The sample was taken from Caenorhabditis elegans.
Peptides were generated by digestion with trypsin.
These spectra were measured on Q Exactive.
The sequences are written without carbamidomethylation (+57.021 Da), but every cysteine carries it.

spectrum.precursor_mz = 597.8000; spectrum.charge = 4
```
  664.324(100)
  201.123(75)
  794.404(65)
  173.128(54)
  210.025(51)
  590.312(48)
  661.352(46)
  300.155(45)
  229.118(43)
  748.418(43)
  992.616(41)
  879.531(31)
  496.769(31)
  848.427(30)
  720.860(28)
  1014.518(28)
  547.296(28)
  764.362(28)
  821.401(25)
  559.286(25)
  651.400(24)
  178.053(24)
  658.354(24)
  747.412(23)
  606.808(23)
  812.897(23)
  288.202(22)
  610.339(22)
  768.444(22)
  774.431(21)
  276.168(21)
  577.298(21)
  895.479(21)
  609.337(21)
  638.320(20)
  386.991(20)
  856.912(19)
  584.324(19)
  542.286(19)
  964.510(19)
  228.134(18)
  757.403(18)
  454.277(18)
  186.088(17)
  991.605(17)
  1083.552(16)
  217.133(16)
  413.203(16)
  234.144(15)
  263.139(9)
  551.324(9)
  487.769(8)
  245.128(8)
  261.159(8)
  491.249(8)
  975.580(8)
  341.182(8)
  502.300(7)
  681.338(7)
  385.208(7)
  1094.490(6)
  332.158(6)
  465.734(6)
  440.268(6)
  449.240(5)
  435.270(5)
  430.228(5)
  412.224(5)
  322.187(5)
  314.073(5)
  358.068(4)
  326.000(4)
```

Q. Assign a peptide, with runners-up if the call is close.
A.
* QSTLFVANSIDEWEAIRGHSK, 0.90

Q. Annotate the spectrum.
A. y2 234.14, y5 584.32, y7 768.44, y9 1083.55, y9++ 542.29, y10++ 606.81, y11++ 664.32, y12++ 720.86, y14++ 821.40, y15++ 856.91, b4 430.23, b5 577.30, y14-NH3++ 812.90, b4-NH3 413.20, b5-H2O 559.29, b6-H2O 658.35, STLF internal 449.24

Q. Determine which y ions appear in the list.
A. y2, y5, y7, y9, y10, y11, y12, y14 and y15.

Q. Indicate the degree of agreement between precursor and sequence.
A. theoretical_mz=597.8040; error=-6.7 ppm.

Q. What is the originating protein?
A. C-type lectin domain-containing protein 88 (clec-88, Q86NG3), residues 113 to 133.

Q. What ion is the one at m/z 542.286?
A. Peak m/z 542.286 -> y9++: the last 9 residues (WEAIRGHSK), charge 2+.